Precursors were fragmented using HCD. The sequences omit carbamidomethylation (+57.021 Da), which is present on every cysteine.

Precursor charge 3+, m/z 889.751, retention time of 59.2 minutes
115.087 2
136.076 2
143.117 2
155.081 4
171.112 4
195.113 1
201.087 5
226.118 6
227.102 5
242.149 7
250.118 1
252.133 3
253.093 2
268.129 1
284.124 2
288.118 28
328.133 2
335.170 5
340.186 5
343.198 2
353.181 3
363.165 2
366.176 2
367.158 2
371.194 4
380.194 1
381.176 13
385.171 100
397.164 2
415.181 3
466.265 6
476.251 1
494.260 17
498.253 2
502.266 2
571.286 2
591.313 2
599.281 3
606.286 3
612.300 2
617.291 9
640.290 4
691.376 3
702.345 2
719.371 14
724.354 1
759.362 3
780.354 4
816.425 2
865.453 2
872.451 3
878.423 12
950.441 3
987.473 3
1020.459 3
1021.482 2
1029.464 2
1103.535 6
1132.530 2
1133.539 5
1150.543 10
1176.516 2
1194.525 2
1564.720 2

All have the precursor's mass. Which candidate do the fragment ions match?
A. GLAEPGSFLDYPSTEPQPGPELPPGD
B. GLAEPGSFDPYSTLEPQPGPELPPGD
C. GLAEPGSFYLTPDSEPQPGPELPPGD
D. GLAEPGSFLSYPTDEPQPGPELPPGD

A

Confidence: 99%
Peaks accounted for: 288.118 y3, 385.171 y4, 498.253 y5, 724.354 y7, 878.423 y9, 1103.535 y11, 171.112 b2, 242.149 b3, 371.194 b4, 612.300 b7, 759.362 b8, 872.451 b9, 987.473 b10, 1150.543 b11, 1564.720 b15, 367.158 y4-H2O, 353.181 b4-H2O, 1132.530 b11-H2O, 143.117 a2, 343.198 a4, 155.081 int(PG), 195.113 int(PP), 201.087 int(AE), 226.118 int(PQ), 227.102 int(EP), 252.133 int(PGP), 284.124 int(EPG), 340.186 int(PEL), 380.194 int(PQPG), 381.176 int(PGPE), 415.181 int(PSTE), 494.260 int(PGPEL), 502.266 int(PGSFL), 591.313 int(PGPELP), 606.286 int(PQPGPE), 617.291 int(PGSFLD), 640.290 int(PSTEPQ), 136.076 immonium Y